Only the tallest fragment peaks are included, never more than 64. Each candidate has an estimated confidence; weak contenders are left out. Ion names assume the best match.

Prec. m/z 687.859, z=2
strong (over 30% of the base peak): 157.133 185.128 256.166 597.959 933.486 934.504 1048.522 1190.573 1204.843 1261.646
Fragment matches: 933.486 -> y9; 1048.522 -> y10 +D; 1190.573 -> y12 +AA; 1261.646 -> y13 +A; 185.128 -> b2 +IA; 256.166 -> b3 +A; 157.133 -> a2
Peptide: IAAADTDLESALGK
Conf.: 90%
Lower-ranked matches: none
Bonds covered: 5 of 13 | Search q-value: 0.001 | Order not shown by the fragments: T6-K14

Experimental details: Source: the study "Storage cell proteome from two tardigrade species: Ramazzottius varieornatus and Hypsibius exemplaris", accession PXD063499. Organisms in this study: Ramazzottius varieornatus and Hypsibius exemplaris. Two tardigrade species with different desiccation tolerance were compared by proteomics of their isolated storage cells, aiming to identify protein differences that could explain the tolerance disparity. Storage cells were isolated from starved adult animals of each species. Recorded for this sample: material: storage cells; treatment: starved 48 h. Protease used: trypsin. Instrument and fragmentation method: Orbitrap Exploris 480, HCD.